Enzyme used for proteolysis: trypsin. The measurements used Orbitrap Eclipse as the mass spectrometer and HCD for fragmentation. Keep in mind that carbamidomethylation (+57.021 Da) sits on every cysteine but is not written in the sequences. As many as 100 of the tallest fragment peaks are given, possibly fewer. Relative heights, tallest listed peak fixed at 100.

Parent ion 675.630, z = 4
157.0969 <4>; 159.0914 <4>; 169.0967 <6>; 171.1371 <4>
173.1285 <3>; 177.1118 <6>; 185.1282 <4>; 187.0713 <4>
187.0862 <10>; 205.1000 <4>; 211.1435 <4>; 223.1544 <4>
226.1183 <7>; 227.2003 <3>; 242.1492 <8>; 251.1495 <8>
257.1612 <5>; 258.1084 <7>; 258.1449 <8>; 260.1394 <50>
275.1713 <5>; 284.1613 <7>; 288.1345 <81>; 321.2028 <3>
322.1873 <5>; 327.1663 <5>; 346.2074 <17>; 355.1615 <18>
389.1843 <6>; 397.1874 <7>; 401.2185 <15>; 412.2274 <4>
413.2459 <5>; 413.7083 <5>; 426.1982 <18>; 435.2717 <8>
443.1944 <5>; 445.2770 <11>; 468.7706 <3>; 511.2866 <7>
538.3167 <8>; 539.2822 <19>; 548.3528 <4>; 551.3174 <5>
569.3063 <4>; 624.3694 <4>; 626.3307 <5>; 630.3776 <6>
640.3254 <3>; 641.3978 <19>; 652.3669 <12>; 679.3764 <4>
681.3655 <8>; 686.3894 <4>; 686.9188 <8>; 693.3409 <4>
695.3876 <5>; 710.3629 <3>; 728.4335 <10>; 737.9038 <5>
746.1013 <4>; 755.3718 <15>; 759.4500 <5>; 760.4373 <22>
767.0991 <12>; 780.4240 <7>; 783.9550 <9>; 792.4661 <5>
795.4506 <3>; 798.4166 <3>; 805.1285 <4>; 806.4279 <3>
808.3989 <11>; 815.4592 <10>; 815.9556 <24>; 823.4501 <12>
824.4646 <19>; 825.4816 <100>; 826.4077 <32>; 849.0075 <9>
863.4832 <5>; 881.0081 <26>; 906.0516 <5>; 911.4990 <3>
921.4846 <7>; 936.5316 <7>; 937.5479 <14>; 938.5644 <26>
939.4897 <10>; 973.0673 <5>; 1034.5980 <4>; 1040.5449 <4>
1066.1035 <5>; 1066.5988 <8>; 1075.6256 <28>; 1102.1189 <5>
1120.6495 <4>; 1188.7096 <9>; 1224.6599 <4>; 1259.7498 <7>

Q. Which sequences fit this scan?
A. TWLPAGEALLQM(ox)IAIHLPSPVVAQK
Posterior probability: 0.99

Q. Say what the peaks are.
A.
* 275.1713 = y2
* 346.2074 = y3
* 445.2770 = y4
* 641.3978 = y6
* 321.2028 = y6²⁺
* 728.4335 = y7
* 825.4816 = y8
* 413.2459 = y8²⁺
* 938.5644 = y9
* 1075.6256 = y10
* 538.3167 = y10²⁺
* 1188.7096 = y11
* 1259.7498 = y12
* 630.3776 = y12²⁺
* 686.9188 = y13²⁺
* 760.4373 = y14²⁺
* 824.4646 = y15²⁺
* 881.0081 = y16²⁺
* 937.5479 = y17²⁺
* 973.0673 = y18²⁺
* 1066.1035 = y20²⁺
* 767.0991 = y22³⁺
* 288.1345 = b2
* 401.2185 = b3
* 569.3063 = b5
* 626.3307 = b6
* 755.3718 = b7
* 826.4077 = b8
* 939.4897 = b9
* 257.1612 = y2-H2O
* 258.1449 = y2-NH3
* 624.3694 = y6-NH3
* 792.4661 = y15-CH4SO²⁺
* 815.4592 = y15-H2O²⁺
* 815.9556 = y15-NH3²⁺
* 849.0075 = y16-CH4SO²⁺
* 808.3989 = b8-H2O
* 921.4846 = b9-H2O
* 260.1394 = a2
* 798.4166 = a8
* 911.4990 = a9
* 169.0967 = internal-PA
* 185.1282 = internal-AL
* 187.0713 = internal-GE
* 211.1435 = internal-LP
* 223.1544 = internal-IH-CO
* 226.1183 = internal-PAG
* 242.1492 = internal-LQ
* 251.1495 = internal-IH
* 258.1084 = internal-AGE
* 284.1613 = internal-SPV
* 322.1873 = internal-AIH
* 355.1615 = internal-PAGE
* 389.1843 = internal-LQM(ox)
* 426.1982 = internal-PAGEA
* 435.2717 = internal-IAIH
* 539.2822 = internal-PAGEAL
* 551.3174 = internal-PSPVVA
* 159.0914 = imm(W)
* 1066.5988 = y20²⁺+i

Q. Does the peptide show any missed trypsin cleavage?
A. Count: 0.

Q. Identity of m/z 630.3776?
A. That peak, m/z 630.3776, is y12²⁺: the last 12 residues (AIHLPSPVVAQK), charge 2+.

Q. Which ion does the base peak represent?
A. The peak at m/z 825.4816 belongs to y8, i.e. the last 8 residues (PSPVVAQK), charge 1+.

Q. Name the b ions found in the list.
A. b2, b3, b5, b6, b7, b8 and b9.